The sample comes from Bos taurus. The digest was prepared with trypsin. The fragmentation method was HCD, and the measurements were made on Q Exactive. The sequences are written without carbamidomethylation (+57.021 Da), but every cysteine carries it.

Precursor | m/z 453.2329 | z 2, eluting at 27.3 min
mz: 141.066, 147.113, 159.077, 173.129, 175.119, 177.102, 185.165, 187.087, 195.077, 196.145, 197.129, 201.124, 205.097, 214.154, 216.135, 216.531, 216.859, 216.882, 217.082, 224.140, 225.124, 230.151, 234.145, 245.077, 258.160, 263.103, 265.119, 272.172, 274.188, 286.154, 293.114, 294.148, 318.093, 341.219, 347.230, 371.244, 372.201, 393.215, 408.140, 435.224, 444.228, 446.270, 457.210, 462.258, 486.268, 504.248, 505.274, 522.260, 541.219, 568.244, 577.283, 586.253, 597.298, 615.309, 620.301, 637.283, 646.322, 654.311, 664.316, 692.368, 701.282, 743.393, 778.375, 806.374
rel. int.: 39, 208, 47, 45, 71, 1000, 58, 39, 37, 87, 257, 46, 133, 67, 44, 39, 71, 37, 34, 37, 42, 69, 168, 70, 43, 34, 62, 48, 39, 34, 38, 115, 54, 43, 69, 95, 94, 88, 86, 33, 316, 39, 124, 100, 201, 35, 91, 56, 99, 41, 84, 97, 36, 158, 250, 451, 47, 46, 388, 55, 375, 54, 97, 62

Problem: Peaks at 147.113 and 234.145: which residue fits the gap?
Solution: A difference of 87.032 is observed; it matches serine (S), residue mass 87.032.

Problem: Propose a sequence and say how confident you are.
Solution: QLSDDLSK
Conf.: firm
Close rivals: none close

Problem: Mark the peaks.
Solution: [(147.113, "y(1)"), (234.145, "y(2)"), (347.230, "y(3)"), (462.258, "y(4)"), (577.283, "y(5)"), (664.316, "y(6)"), (216.135, "y(2)-H2O"), (224.140, "b(2)-H2O"), (225.124, "b(2)-NH3"), (654.311, "b(6)-H2O"), (214.154, "a(2)"), (444.228, "precursor-H2O++"), (318.093, "internal-SDD")]

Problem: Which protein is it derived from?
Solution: Ribonuclease H2 subunit B (RNASEH2B, Q3ZBI3), residues 223 to 230.

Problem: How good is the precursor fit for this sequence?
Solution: With a calculated m/z of 453.2324, the error comes to +1.2 ppm.

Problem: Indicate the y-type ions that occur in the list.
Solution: y1, y2, y3, y4, y5 and y6.

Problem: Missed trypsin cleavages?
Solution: Zero missed sites.